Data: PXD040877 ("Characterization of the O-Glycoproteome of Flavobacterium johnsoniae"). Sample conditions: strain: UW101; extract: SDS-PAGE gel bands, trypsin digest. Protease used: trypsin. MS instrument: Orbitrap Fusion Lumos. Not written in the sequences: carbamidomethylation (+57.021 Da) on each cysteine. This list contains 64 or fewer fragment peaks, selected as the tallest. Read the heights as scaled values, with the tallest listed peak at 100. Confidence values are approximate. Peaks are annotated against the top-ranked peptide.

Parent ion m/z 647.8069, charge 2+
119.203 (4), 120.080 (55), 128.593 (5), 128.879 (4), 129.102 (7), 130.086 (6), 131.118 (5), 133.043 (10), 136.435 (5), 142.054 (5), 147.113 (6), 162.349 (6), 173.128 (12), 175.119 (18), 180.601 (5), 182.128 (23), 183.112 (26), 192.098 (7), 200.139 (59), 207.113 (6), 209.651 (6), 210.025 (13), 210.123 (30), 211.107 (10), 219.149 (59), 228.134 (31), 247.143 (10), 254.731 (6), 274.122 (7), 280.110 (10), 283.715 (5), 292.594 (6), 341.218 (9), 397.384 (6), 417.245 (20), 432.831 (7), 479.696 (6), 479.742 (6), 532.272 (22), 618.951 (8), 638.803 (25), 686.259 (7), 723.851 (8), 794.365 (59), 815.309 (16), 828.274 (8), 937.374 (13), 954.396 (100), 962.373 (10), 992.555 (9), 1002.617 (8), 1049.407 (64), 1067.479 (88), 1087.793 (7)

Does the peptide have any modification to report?
No, nothing to report.

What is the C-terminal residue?
It is arginine (R).

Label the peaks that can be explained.
y7 954.396; y8 1067.479; y6 794.365; a2 200.139; imm(F) 120.080; b2 228.134; b2-H2O 210.123; prec-H2O^2+ 638.803; y4 532.272; y3 417.245; y1 175.119; y7-NH3 937.374; b2-NH3 211.107; imm(C(cam)) 133.043; b3 341.218; internal IC 274.122

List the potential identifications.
{"QVICFDDLER": "secure"}